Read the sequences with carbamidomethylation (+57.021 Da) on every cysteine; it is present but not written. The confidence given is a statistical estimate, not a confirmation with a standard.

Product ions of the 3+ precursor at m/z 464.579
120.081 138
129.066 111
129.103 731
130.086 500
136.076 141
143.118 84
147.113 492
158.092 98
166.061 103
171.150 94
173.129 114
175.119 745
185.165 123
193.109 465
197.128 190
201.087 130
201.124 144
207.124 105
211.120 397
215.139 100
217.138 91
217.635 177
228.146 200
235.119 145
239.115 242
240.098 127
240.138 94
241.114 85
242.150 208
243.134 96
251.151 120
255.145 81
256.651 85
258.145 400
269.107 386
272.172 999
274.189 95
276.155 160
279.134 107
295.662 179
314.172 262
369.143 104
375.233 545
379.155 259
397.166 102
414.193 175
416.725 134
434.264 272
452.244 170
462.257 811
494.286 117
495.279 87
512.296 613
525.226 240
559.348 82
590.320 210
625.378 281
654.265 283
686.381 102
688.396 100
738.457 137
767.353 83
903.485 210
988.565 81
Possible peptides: {"HMQQELIHTVR": "firm, 99%"}
Modifications: none; Molecular formula: C59H98N20O17S; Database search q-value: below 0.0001; Protein match: Methyl-accepting chemotaxis protein (PMI1666, B4EYQ1); Location: 261-271; Measured neutral mass: 1390.715 Da; Order taken from the database: H1-M2
Peaks accounted for:
y1 +R 175.119
y2 +V 274.189
y3 +T 375.233
y4 +H 512.296
y4++ 256.651
y5 +I 625.378
y6 +L 738.457
y7++ +E 434.264
b2 +HM 269.107
b3 +Q 397.166
b4 +Q 525.226
b5 +E 654.265
b6 +L 767.353
y1-NH3 158.092
y4-H2O 494.286
b3-H2O 379.155
a2 241.114
Probable co-eluting peptide: ARPHQLEAIVEK [z=3] - y1 147.113, b2 228.146, y2 276.155, b4 462.257, y5 559.348, b5 590.320, b8 903.485

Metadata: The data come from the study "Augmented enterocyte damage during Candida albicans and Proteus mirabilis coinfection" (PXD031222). Organisms in this study: Candida albicans and Proteus mirabilis HI4320. Recorded for this sample: strain: HI4320; medium: KBM cell culture medium; treatment: none (unconditioned medium); time: 5 h. Proteolysis: trypsin. Spectrometer: Q Exactive HF.